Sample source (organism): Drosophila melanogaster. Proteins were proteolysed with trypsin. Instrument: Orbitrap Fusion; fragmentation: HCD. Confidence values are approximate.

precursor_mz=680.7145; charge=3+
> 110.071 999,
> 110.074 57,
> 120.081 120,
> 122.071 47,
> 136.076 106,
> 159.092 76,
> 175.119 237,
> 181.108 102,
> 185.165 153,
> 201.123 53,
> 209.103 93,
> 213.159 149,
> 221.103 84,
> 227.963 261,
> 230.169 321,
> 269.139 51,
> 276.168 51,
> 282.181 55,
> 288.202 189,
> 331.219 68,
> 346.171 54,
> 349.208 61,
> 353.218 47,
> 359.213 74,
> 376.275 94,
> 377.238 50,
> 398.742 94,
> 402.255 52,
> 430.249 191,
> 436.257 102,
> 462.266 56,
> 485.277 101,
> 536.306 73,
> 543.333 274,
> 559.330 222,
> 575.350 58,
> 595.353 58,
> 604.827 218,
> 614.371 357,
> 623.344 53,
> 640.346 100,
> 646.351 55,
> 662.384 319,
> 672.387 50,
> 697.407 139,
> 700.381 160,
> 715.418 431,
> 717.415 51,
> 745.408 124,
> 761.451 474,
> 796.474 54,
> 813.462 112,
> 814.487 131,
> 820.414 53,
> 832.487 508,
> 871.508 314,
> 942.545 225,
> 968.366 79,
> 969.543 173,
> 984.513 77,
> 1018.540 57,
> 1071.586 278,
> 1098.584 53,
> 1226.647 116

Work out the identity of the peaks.
y(1) +R = 175.12; y(2) +T = 276.17; y(4) +VS = 462.27; y(5) +L = 575.35; y(6) +S = 662.38; y(7) +V = 761.45; y(8) +A = 832.49; y(9) +H = 969.54; y(9)²⁺ = 485.28; y(10) +E = 1098.58; y(12) +GA = 1226.65; b(1) +[+229.1629]-E = 359.21; b(2) +A = 430.25; b(3) +L = 543.33; b(4) +A = 614.37; b(5) +T = 715.42; b(6) +V = 814.49; b(7) +G = 871.51; b(8) +A = 942.55; b(9) +E = 1071.59; b(10)²⁺ +H = 604.83; b(11)²⁺ +A = 640.35; y(3)-NH3 = 346.17; b(5)-H2O = 697.41; b(6)-H2O = 796.47; a(1) = 331.22; a(2) = 402.26; HA-CO internal = 181.11; LV-CO internal = 185.17; TV internal = 201.12; HA internal = 209.10; LV internal = 213.16; imm(H) = 110.07; tag ion = 230.17

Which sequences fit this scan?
{"[+229.1629]-EALATVGAEHAVSLVSTR": "99%"}

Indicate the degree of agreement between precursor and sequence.
The theoretical m/z is 680.7144, which gives an error of +0.1 ppm.

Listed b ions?
b1, b2, b3, b4, b5, b6, b7, b8, b9, b10 and b11.

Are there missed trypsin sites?
None present.